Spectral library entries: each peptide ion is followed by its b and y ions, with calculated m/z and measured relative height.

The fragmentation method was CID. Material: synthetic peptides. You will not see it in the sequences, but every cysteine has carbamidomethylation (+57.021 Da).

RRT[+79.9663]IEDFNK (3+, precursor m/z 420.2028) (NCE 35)
[131.081,10] y2^2
[147.113,140] y1
[157.108,100] b2^2
[247.615,900] b3^2
[261.156,60] y2
[262.129,40] y4^2
[304.157,60] b4^2
[313.210,50] b2
[326.650,70] y5^2
[368.679,480] b5^2
[383.193,50] y6^2
[408.224,670] y3
[426.192,620] b6^2
[494.224,140] b3
[499.726,590] b7^2
[523.251,250] y4
[551.750,70] y8^2
[556.748,1000] b8^2
[607.308,40] b4
[652.294,180] y5
[736.350,40] b5
[765.378,400] y6
[851.377,20] b6

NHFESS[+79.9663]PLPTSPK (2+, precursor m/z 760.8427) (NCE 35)
[244.166,90] y2
[252.109,310] b2
[331.198,170] y3
[370.221,30] y7^2
[391.629,130] b6^2
[399.178,190] b3
[432.245,40] y4
[440.155,60] b7^2
[453.720,50] y8^2
[496.697,50] b8^2
[497.236,40] y9^2
[528.220,310] b4
[529.298,980] y5
[545.224,100] b9^2
[561.758,40] y10^2
[595.748,70] b10^2
[615.252,160] b5
[635.292,90] y11^2
[639.264,70] b11^2
[642.382,70] y6
[687.790,160] b12^2
[703.821,890] y12^2
[739.435,1000] y7
[782.250,10] b6
[879.303,10] b7
[906.433,130] y8
[992.387,390] b8
[993.465,280] y9
[1122.508,40] y10
[1190.488,40] b10
[1269.576,510] y11
[1277.520,60] b11

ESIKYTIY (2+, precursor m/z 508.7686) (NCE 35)
[182.081,1000] y1
[295.165,173] y2
[361.690,58] b6^2
[396.213,38] y3
[400.731,135] y6^2
[418.232,77] b7^2
[559.276,135] y4
[687.371,115] y5
[722.372,38] b6
[800.455,58] y6
[835.456,769] b7

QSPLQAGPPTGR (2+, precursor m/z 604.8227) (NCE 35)
[216.098,50] b2
[232.140,30] y2
[333.188,20] y3
[392.209,30] y8^2
[426.235,50] b4
[430.241,40] y4
[497.277,1000] y10^2
[527.294,560] y5
[540.793,60] y11^2
[554.293,60] b5
[584.315,780] y6
[625.330,70] b6
[655.352,520] y7
[682.352,100] b7
[783.411,140] y8
[896.495,20] y9
[993.548,270] y10
[1034.526,10] b11

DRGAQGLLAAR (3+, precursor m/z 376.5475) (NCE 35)
[175.119,20] y1
[215.642,240] y4^2
[246.156,170] y2
[264.630,90] b5^2
[272.135,70] b2
[293.141,40] b6^2
[300.695,60] y6^2
[317.193,710] y3
[349.683,1000] b7^2
[364.724,70] y7^2
[400.194,40] b4
[406.225,790] b8^2
[430.277,990] y4
[441.743,220] b9^2
[477.262,30] b10^2
[506.804,20] y10^2
[528.253,60] b5
[543.361,20] y5
[585.274,100] b6
[600.383,90] y6
[698.358,160] b7

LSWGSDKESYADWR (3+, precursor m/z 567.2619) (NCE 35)
[201.123,132] b2
[274.135,33] y4^2
[355.666,99] y5^2
[361.198,539] y2
[387.203,33] b3
[387.693,22] b7^2
[399.182,55] y6^2
[444.224,22] b4
[452.214,77] b8^2
[476.225,231] y3
[495.730,121] b9^2
[527.751,44] y8^2
[531.256,22] b5
[547.262,417] y4
[577.262,44] b10^2
[585.265,55] y9^2
[612.780,77] b11^2
[628.781,132] y10^2
[646.283,22] b6
[657.291,472] y11^2
[670.294,396] b12^2
[710.326,143] y5
[750.331,1000] y12^2
[763.333,11] b13^2
[774.378,33] b7
[793.847,297] y13^2
[797.358,88] y6
[903.421,66] b8
[926.400,11] y7
[990.453,66] b9
[1153.516,11] b10

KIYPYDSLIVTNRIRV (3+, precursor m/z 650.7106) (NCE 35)
[387.271,61] y3
[405.250,61] b3
[585.870,182] y10^2
[724.915,61] y12^2
[773.441,1000] y13^2
[780.393,30] b6
[911.515,909] y15^2
[917.023,91] b15^2

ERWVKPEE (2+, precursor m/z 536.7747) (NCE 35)
[277.103,55] y2
[286.151,44] b2
[374.156,517] y3
[398.727,143] b6^2
[463.248,319] b7^2
[472.230,681] b3
[502.251,176] y4
[571.299,165] b4
[601.319,33] y5
[699.394,1000] b5
[787.398,33] y6